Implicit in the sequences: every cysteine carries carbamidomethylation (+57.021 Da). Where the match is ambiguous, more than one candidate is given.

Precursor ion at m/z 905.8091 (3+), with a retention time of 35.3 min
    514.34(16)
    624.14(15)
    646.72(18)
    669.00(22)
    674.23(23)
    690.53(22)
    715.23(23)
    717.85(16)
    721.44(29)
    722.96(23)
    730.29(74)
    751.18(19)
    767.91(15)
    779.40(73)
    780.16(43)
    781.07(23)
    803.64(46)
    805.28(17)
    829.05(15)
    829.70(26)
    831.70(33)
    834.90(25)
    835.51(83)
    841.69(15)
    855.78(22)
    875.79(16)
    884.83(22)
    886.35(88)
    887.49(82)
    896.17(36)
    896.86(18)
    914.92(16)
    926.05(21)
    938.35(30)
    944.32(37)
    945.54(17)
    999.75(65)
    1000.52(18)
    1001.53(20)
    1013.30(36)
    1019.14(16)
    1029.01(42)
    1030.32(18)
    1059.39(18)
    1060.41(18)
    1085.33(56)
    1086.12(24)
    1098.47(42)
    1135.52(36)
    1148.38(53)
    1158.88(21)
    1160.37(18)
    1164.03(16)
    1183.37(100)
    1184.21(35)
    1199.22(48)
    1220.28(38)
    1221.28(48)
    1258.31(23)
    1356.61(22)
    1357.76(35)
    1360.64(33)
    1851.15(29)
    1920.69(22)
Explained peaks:
b13++ 730.29
b14++ 779.40
b15++ 829.05
y23+++ 835.51
b16++ 886.35
y17++ 926.05
y9 944.32
y10 1059.39
y20++ 1098.47
b21++ 1135.52
y21++ 1148.38
b22++ 1164.03
y22++ 1183.37
y17 1851.15
Best candidate: VLHAVCGKPMVEHVVDQVEAAGIEK (high, 99%)
Monoisotopic mass: 2714.3884 Da
Mass error: +6.3 ppm
Matched intensity: 33%
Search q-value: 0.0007
Taxon: Trichococcus patagoniensis
Precursor neutral mass: 2714.405 Da
Order not fixed by the main ion series: V1-L2, C6-K8, P9-H13, Q17-A21, I23-K25

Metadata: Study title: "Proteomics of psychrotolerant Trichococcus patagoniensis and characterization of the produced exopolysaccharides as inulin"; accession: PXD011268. The biological source of the sample is Trichococcus patagoniensis. Cells lysed by French press; 40 µg protein run briefly on SDS gel, Coomassie stained, reduced and carbamidomethylated, cut into 4 slices, in-gel trypsin digestion; nanoLC–LTQ-Orbitrap XL MS/MS. Experimental condition: strain: DSM 18806T; material: cells; treatment: growth at 30 °C; extract: French press lysate, in-gel tryptic digest; fraction: gel slice b. Enzyme used for proteolysis: trypsin. The data were collected using CID fragmentation. Fragment masses are of low resolution, good to about 0.5 m/z.